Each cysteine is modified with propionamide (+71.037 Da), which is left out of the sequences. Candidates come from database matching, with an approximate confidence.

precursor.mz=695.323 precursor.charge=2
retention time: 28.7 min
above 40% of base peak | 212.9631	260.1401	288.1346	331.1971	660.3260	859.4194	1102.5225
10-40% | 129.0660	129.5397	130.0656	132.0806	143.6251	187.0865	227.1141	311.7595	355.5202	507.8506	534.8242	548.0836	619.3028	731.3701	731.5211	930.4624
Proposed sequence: TWGDAGAAGGGGTPSK [fairly confident]
Mods: none | Chemical formula: C58H88N18O22 | Share of listed intensity explained: 60% | Bond coverage: 6 of 15 | From protein: cAMP-dependent protein kinase type II-beta regulatory subunit (PRKAR2B, P31322) | Protein positions: 57-72 | Neutral mass: 1388.631 Da | Order taken from the database: T1-W2, G3-D4, G6-A7, G9-T13, P14-K16
Ions assigned: 129.0660 -> AG internal | 260.1401 -> a2 | 288.1346 -> b2 | 331.1971 -> y3 | 660.3260 -> y8 | 731.3701 -> y9 | 859.4194 -> y11 | 930.4624 -> y12 | 1102.5225 -> y14

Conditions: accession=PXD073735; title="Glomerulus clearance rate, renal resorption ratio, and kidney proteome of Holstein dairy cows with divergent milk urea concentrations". Taxonomy: Bos taurus. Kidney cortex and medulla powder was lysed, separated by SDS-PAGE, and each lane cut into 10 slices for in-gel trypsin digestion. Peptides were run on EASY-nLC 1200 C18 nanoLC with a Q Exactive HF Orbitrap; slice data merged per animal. Proteins were cut into peptides with trypsin. Acquisition instrument: Q Exactive HF.